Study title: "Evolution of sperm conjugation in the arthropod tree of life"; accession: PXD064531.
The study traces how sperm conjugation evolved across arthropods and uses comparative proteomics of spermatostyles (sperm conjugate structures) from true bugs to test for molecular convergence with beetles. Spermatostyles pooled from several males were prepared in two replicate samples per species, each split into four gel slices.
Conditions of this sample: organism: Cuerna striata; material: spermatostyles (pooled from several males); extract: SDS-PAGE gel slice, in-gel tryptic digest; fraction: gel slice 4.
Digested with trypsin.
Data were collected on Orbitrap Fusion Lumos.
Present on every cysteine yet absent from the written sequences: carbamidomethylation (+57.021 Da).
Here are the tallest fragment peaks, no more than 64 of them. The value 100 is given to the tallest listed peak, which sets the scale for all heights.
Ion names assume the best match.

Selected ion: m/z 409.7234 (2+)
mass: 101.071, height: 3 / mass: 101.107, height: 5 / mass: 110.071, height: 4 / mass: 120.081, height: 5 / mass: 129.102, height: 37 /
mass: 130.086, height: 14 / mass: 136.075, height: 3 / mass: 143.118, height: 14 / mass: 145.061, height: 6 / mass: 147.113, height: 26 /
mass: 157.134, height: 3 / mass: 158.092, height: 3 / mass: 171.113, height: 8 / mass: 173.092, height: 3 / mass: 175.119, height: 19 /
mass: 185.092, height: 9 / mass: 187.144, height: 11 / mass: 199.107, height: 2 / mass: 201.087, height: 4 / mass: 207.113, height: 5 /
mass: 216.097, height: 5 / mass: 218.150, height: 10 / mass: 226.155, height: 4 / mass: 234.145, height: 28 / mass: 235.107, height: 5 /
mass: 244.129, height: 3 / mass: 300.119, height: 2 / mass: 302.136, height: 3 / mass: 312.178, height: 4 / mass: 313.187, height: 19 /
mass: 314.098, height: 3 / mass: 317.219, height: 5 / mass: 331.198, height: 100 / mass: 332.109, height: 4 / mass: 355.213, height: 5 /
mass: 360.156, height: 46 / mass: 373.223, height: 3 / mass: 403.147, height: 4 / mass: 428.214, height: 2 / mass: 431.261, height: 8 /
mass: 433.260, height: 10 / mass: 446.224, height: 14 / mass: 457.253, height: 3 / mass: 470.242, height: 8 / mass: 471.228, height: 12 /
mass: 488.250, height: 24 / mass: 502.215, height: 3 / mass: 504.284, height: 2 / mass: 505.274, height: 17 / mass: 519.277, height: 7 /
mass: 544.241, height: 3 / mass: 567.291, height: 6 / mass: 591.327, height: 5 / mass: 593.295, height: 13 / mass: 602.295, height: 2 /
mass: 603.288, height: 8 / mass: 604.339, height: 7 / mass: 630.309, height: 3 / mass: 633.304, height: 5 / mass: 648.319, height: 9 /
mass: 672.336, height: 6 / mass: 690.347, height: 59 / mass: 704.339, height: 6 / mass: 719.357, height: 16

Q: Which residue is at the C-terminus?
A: Lysine (K)

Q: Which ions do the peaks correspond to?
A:
* 147.113 = y1 +K
* 234.145 = y2 +S
* 331.198 = y3 +P
* 446.224 = y4 +D
* 593.295 = y5 +F
* 690.347 = y6 +P
* 226.155 = b2 +KP
* 373.223 = b3 +F
* 488.250 = b4 +D
* 672.336 = b6 +PS
* 129.102 = y1-H2O
* 130.086 = y1-NH3
* 313.187 = y3-H2O
* 428.214 = y4-H2O
* 355.213 = b3-H2O
* 470.242 = b4-H2O
* 471.228 = b4-NH3
* 567.291 = b5-H2O
* 101.107 = a1
* 185.092 = internal PS
* 300.119 = internal DPS
* 360.156 = internal PFD
* 544.241 = internal PFDPS
* 120.081 = immonium F

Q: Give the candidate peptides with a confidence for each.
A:
- KPFDPSK (99%)